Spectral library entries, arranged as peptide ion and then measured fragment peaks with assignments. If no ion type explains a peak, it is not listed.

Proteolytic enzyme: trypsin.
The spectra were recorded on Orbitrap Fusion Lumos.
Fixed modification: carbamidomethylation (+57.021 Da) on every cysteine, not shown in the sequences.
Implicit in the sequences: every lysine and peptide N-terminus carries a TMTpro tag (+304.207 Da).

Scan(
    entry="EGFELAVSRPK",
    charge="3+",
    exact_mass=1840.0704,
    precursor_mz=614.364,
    peaks=[(274.689, 86, "y2^2"), (305.214, 196, "whole tag"), (334.139, 54, "internal GFE"), (434.256, 352, "b1"), (451.319, 224, "y1"), (491.277, 117, "b2"), (537.850, 298, "y7^2"), (548.371, 999, "y2"), (608.358, 81, "precursor-18^3"), (638.346, 189, "b3"), (647.358, 284, "b9^2"), (687.447, 78, "y3-17"), (704.415, 333, "y10^2"), (767.387, 642, "b4"), (774.478, 176, "y4-17"), (791.505, 207, "y4"), (951.505, 383, "b6"), (961.610, 280, "y6"), (1050.577, 107, "b7"), (1074.696, 178, "y7"), (1203.735, 199, "y8"), (1350.795, 63, "y9"), (1407.824, 300, "y10")]
)
Certainty: 0.99